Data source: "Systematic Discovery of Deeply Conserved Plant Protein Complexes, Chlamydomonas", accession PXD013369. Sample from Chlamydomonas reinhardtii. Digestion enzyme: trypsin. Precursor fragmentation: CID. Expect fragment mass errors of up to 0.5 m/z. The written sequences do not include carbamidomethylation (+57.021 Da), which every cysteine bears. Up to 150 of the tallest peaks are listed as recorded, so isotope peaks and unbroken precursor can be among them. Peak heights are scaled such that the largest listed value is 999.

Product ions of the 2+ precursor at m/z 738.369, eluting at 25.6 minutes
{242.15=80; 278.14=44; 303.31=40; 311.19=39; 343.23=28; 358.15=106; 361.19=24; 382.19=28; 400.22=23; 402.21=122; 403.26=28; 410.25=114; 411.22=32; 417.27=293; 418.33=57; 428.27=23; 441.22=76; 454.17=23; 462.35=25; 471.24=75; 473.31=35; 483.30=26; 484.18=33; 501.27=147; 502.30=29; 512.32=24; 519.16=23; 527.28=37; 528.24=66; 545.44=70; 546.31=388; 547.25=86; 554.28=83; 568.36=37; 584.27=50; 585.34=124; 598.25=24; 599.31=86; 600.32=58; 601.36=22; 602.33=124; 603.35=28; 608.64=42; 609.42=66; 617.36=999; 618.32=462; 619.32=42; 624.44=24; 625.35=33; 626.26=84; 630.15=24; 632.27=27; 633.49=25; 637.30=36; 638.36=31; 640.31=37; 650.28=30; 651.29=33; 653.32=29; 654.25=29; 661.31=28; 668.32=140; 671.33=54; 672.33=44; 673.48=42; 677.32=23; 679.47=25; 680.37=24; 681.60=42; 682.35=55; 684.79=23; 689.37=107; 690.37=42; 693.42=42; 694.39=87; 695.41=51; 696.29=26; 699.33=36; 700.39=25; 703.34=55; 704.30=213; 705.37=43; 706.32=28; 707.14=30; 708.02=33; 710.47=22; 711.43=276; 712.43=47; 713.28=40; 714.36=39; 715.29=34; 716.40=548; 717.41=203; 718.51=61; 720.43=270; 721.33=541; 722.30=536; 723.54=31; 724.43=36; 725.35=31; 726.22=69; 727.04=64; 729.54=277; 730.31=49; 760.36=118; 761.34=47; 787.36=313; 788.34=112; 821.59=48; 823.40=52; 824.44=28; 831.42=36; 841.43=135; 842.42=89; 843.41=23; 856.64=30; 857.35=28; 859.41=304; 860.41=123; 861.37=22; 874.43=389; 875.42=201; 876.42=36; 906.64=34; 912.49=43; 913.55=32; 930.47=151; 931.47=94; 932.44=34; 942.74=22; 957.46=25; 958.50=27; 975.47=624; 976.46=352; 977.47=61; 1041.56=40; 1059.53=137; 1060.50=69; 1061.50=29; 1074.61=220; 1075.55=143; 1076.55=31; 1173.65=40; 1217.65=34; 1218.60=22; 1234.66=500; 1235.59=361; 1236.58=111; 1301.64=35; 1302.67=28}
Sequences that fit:
- LQCVTSAVAENQR [0.99]
Calculated monoisotopic mass: 1474.7198 Da
Intensity explained: 62%
Backbone bonds with an ion: 11 of 12
Species: Chlamydomonas reinhardtii
Observed mass: 1474.723 Da
Residues the ladder does not order: L1-Q2
Peak annotations: 242.15 b2, 400.22 y3-NH3, 402.21 b3, 403.26 b3+i, 417.27 y3, 418.33 y3+i, 473.31 a4, 483.30 b4-H2O, 484.18 b4-NH3, 501.27 b4, 502.30 b4+i, 528.24 y4-H2O, 546.31 y4, 547.25 y4+i, 584.27 b5-H2O, 585.34 b5-NH3, 599.31 y5-H2O, 602.33 b5, 603.35 b5+i, 617.36 y5, 618.32 y5+i, 671.33 b6-H2O, 689.37 b6, 690.37 b6+i, 699.33 y6-NH3, 716.40 y6, 717.41 y6+i, 729.54 p-H2O^2, 760.36 b7, 761.34 b7+i, 787.36 y7, 788.34 y7+i, 841.43 b8-H2O, 859.41 b8, 860.41 b8+i, 874.43 y8, 875.42 y8+i, 912.49 b9-H2O, 930.47 b9, 931.47 b9+i, 957.46 y9-H2O, 958.50 y9-NH3, 975.47 y9, 976.46 y9+i, 1041.56 b10-H2O, 1059.53 b10, 1060.50 b10+i, 1074.61 y10, 1075.55 y10+i, 1173.65 b11, 1234.66 y11, 1235.59 y11+i, 1301.64 b12, 1302.67 b12+i